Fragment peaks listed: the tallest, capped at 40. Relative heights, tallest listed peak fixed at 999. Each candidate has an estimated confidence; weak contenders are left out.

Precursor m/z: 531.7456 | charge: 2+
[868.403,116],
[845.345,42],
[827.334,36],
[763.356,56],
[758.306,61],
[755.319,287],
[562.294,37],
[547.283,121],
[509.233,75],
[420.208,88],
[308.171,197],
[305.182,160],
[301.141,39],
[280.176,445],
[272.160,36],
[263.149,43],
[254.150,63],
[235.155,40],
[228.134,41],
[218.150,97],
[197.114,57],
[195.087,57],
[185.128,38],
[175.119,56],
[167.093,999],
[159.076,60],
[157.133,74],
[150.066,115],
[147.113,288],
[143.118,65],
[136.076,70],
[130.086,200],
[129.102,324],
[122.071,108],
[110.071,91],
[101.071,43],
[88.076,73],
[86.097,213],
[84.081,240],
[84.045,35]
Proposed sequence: [Carbamidomethyl]-HIGYDDSAK 60%; or H[Carbamidomethyl]IGYDDSAK 25%
Precursor neutral mass: 1061.477 Da
Fragment matches under the best match: 84.081 [immonium K-NH3], 86.097 [immonium L/I], 110.071 [immonium H], 129.102 [y1-H2O], 130.086 [y1-NH3], 136.076 [immonium Y], 147.113 [y1], 159.076 [int. SA], 167.093 [a1], 195.087 [b1], 218.150 [y2], 280.176 [a2], 305.182 [y3], 308.171 [b2], 420.208 [y4], 755.319 [y7], 758.306 [b6], 827.334 [b7-H2O], 845.345 [b7], 868.403 [y8]

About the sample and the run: The sample: material: liver. Digest: trypsin. These are HCD spectra.